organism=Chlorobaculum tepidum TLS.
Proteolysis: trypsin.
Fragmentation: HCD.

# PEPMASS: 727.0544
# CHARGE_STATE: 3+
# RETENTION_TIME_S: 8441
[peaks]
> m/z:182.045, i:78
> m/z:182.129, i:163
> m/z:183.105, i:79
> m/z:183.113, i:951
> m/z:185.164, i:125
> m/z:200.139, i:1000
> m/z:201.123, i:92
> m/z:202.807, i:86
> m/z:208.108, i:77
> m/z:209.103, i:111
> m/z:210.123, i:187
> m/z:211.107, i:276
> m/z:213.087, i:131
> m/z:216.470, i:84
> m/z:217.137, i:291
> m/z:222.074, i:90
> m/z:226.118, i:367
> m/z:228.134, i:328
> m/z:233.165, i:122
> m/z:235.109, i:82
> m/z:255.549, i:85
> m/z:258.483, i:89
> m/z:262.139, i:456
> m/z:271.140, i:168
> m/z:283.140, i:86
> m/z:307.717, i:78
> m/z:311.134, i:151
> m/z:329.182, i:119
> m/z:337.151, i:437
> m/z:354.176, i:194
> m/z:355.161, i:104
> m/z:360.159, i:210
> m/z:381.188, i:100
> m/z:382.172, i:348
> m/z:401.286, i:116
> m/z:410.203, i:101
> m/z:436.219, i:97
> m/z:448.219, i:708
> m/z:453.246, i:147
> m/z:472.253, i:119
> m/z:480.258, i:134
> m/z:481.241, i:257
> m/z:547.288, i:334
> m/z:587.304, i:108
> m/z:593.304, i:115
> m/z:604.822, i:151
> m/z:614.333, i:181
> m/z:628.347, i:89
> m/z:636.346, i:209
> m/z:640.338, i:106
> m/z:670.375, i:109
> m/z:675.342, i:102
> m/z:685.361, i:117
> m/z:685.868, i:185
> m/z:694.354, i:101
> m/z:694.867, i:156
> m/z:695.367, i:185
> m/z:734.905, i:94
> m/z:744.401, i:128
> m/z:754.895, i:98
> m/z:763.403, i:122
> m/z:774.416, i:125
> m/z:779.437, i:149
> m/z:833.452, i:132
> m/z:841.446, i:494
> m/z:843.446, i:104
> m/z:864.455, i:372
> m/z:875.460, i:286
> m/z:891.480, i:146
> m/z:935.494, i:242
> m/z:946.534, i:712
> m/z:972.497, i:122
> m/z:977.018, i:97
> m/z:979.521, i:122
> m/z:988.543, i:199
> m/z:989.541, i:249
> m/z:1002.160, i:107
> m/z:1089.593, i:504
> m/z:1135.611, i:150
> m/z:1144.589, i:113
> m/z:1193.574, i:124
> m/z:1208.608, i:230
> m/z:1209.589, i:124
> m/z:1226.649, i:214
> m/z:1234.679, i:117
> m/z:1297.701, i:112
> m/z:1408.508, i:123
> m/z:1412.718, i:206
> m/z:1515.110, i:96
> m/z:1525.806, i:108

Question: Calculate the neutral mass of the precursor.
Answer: Computed: 2178.141 Da. Method: (m/z − 1.00728) × 3.

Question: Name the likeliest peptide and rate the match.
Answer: {"QVGNVGVLDAHTLTVQVWDK": "99%"}

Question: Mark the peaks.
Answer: {"262.139": "y(2) +DK", "448.219": "y(3) +W", "547.288": "y(4) +V", "675.342": "y(5) +Q", "774.416": "y(6) +V", "875.460": "y(7) +T", "988.543": "y(8) +L", "1089.593": "y(9) +T", "1226.649": "y(10) +H", "1297.701": "y(11) +A", "1412.718": "y(12) +D", "1525.806": "y(13) +L", "763.403": "y(13)++", "841.446": "y(15)++ +GV", "228.134": "b(2) +QV", "604.822": "y(10)-H2O++", "640.338": "y(11)-H2O++", "754.895": "y(13)-NH3++", "210.123": "b(2)-H2O", "211.107": "b(2)-NH3", "381.188": "b(4)-H2O", "382.172": "b(4)-NH3", "480.258": "b(5)-H2O", "481.241": "b(5)-NH3", "636.346": "b(7)-H2O", "864.455": "b(9)-H2O", "935.494": "b(10)-H2O", "587.304": "b(12)-H2O++", "694.867": "b(14)-NH3++", "744.401": "b(15)-NH3++", "200.139": "a(2)", "183.113": "int. TV-H2O", "201.123": "int. TV", "209.103": "int. AH", "271.140": "int. VGN", "329.182": "int. TVQ", "453.246": "int. HTLT", "695.367": "b(14)-NH3++ 13C"}

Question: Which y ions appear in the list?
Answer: y2, y3, y4, y5, y6, y7, y8, y9, y10, y11, y12, y13 and y15.

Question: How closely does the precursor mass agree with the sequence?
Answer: m/z (calc) = 727.0550; error = -0.9 ppm.

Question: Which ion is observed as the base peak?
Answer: At m/z 200.139 the ion is a(2), which denotes the first 2 residues (QV), charge 1+, minus CO.

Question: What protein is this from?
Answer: Ribosome-recycling factor (frr, Q8KC49), residues 54 to 73.